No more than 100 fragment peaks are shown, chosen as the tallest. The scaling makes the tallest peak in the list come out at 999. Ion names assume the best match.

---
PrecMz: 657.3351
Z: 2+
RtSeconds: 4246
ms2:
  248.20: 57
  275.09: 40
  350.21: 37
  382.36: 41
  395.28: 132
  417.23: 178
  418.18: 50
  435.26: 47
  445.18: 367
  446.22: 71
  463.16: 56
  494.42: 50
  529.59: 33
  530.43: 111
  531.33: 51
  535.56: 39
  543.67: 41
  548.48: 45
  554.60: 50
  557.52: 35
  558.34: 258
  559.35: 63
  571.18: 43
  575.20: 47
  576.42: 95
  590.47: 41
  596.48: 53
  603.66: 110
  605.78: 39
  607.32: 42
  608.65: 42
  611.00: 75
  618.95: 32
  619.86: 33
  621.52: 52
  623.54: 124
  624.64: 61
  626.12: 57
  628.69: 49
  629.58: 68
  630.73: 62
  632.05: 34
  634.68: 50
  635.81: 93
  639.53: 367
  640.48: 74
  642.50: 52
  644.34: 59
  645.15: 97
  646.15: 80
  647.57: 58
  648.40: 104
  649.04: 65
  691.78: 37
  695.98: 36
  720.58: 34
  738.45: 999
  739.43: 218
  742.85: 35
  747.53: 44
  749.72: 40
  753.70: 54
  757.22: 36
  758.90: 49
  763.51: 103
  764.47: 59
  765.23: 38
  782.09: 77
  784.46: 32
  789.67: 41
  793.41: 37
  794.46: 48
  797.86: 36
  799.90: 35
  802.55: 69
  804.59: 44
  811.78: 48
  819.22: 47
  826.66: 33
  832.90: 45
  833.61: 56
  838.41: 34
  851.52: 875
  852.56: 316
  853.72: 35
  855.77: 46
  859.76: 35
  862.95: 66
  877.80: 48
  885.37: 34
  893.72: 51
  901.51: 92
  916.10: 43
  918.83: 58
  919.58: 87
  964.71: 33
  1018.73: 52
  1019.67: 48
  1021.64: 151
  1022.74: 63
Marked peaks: 248.20 is y2, 275.09 is b2-H2O, 350.21 is b3, 395.28 is y3, 435.26 is a4, 445.18 is b4-H2O, 446.22 is b4-H2O iso1, 494.42 is y4, 558.34 is b5-H2O, 559.35 is b5-H2O iso1, 576.42 is b5, 623.54 is y5, 624.64 is y5 iso1, 648.40 is p-H2O++, 738.45 is y6, 739.43 is y6 iso1, 851.52 is y7, 852.56 is y7 iso1, 901.51 is b8-H2O, 919.58 is b8, 1021.64 is y9, 1022.74 is y9 iso1
Proposed sequence: EYGLIDEVFTK
Certainty: firm, 99%
Other possibilities: nothing close
Matched intensity: 49%
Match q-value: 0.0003
Species: Clostridioides difficile
Measured neutral mass: 1312.656 Da

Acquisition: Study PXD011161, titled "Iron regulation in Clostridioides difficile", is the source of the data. Organism(s): Clostridioides difficile 050-P50-2011. Sample conditions: material: cells (cytoplasmic proteome); genotype: wild type; treatment: low iron; dose: 0.2 µM iron; time: exponential growth phase; medium: Clostridium difficile minimal medium (CDMM). Digestion: trypsin. The fragmentation method was CID, and the measurements were made on LTQ Orbitrap Elite. Low-resolution MS/MS; allow 0.5 m/z on fragment masses.